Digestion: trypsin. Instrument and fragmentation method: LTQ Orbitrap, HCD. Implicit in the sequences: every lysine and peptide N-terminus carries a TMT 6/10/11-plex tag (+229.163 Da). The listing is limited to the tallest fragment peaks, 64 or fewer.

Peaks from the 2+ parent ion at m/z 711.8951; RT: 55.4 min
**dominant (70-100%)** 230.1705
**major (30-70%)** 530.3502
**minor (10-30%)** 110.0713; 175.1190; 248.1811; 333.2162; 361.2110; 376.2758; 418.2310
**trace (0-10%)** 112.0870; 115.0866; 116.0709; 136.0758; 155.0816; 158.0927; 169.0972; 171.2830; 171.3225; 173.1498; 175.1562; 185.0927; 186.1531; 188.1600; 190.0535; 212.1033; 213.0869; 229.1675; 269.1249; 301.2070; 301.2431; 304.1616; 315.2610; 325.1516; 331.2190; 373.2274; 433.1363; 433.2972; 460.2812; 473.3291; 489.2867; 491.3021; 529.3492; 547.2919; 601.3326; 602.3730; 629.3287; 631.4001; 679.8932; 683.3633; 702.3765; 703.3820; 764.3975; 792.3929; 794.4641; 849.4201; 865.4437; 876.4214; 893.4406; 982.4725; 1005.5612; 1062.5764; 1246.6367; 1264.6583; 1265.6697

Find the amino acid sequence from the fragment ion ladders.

A neutral mass of 1421.776 Da follows from the precursor at m/z 711.8951 with charge 2+.

The y-ion series, read from the C-terminus, with a start of 19.018 (water plus a proton):
y1 376.2758: +357.2580 = K(+229.16)
y2 433.2972: +57.0214 = G
y3 530.3502: +97.0530 = P
y4 631.4001: +101.0499 = T
y5 794.4641: +163.0640 = Y
y7 1005.5612: +211.0971 = tentatively N + P, order unknown
y8 1062.5764: +57.0152 = G
Interval from the last y ion to the full peptide (MH+): 360.21 = M with the terminal +229.16

b series, N-terminal residue first, counted from a proton (1.007):
b1 361.2110: +360.2037 = M with the terminal +229.16
b2 418.2310: +57.0200 = G
b4 629.3287: +211.0977 = tentatively N + P, order unknown
b5 792.3929: +163.0642 = Y
b6 893.4406: +101.0477 = T
From the last b ion up to MH+ less water: 511.33 = a gap that this step does not resolve

So far the sequence reads MG<211.0977>YTPGK, with masses in place of the unread parts.

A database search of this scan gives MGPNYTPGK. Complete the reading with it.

211.0977 Da is PN, whose residues add up to 211.096.
Peptide mass: 1421.774 Da (calculated).

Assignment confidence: near certain
Assigned peaks: {"376.2758": "y1", "433.2972": "y2", "530.3502": "y3", "631.4001": "y4", "794.4641": "y5", "1005.5612": "y7", "1062.5764": "y8", "361.2110": "b1", "418.2310": "b2", "629.3287": "b4", "792.3929": "b5", "893.4406": "b6", "876.4214": "b6-NH3", "333.2162": "a1", "601.3326": "a4", "764.3975": "a5", "865.4437": "a6", "703.3820": "precursor-NH3(2+)", "269.1249": "GPN internal", "136.0758": "imm Y", "230.1705": "whole tag"}